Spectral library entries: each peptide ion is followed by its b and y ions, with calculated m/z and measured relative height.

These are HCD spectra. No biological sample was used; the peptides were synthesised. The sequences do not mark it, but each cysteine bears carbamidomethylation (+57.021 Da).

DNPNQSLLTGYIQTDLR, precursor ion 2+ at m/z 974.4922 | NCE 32
-----
- 175.119|13 [y1]
- 230.077|16 [b2]
- 288.203|31 [y2]
- 327.130|4 [b3]
- 403.230|10 [y3]
- 441.173|7 [b4]
- 504.278|18 [y4]
- 569.231|11 [b5]
- 632.336|25 [y5]
- 656.263|8 [b6]
- 745.420|28 [y6]
- 754.409|3 [y13^2]
- 769.348|8 [b7]
- 859.957|21 [y15^2]
- 882.432|6 [b8]
- 908.484|17 [y7]
- 965.505|78 [y8]
- 983.479|4 [b9]
- 1066.553|100 [y9]
- 1179.637|70 [y10]
- 1292.721|27 [y11]
- 1379.753|37 [y12]
- 1507.812|8 [y13]
- 1621.854|3 [y14]
-----

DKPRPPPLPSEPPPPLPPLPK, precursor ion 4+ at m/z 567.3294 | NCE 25
-----
- 244.129|1 [b2]
- 244.166|2 [y2]
- 276.181|4 [y5^2]
- 405.556|2 [b11^3]
- 429.776|12 [y8^2]
- 437.907|18 [b12^3]
- 451.266|5 [b8^2]
- 470.258|17 [b13^3]
- 478.302|17 [y9^2]
- 497.283|2 [b4]
- 499.793|2 [b9^2]
- 502.609|10 [b14^3]
- 526.829|42 [y10^2]
- 534.959|1 [b15^3]
- 543.309|5 [b10^2]
- 551.355|15 [y5]
- 594.336|1 [b5]
- 607.830|100 [b11^2]
- 656.356|41 [b12^2]
- 664.439|2 [y6]
- 704.883|7 [b13^2]
- 753.409|1 [b14^2]
- 761.492|34 [y7]
- 858.545|24 [y8]
- 901.525|4 [b8]
- 955.598|3 [y9]
-----

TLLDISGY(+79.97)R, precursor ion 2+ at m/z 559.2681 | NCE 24
-----
- 175.119|2 [y1]
- 215.139|81 [b2]
- 328.223|15 [b3]
- 338.147|3 [y5^2]
- 418.149|2 [y2]
- 443.250|29 [b4]
- 452.202|25 [y7^2]
- 475.170|23 [y3]
- 508.744|4 [y8^2]
- 556.334|10 [b5]
- 562.202|74 [y4]
- 643.366|4 [b6]
- 675.286|35 [y5]
- 790.313|73 [y6]
- 903.397|100 [y7]
-----

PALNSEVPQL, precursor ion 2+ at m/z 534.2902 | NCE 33
-----
- 132.102|97 [y1]
- 169.097|20 [b2]
- 260.160|41 [y2]
- 282.181|26 [b3]
- 357.213|100 [y3]
- 396.224|32 [b4]
- 456.282|25 [y4]
- 483.256|14 [b5]
- 612.299|50 [b6]
- 711.367|56 [b7]
- 808.420|12 [b8]
- 936.479|10 [b9]
-----

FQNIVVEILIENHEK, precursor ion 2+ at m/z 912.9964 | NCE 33
-----
- 147.113|6 [y1]
- 276.134|98 [b2]
- 390.177|100 [b3]
- 413.214|18 [y3]
- 503.261|35 [b4]
- 527.257|26 [y4]
- 602.330|16 [b5]
- 656.300|23 [y5]
- 769.384|25 [y6]
- 882.468|30 [y7]
- 995.552|21 [y8]
- 1124.595|48 [y9]
- 1223.663|68 [y10]
- 1322.731|57 [y11]
- 1435.816|9 [y12]
- 1549.858|16 [y13]
-----

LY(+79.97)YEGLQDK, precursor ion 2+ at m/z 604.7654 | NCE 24
-----
- 147.113|9 [y1]
- 262.140|12 [y2]
- 357.121|94 [b2]
- 390.198|8 [y3]
- 426.709|1 [y7^2]
- 503.282|3 [y4]
- 520.184|18 [b3]
- 560.304|37 [y5]
- 649.227|15 [b4]
- 689.346|24 [y6]
- 706.248|3 [b5]
- 819.332|6 [b6]
- 852.410|100 [y7]
- 947.391|4 [b7]
- 1062.418|4 [b8]
- 1095.439|35 [y8]
-----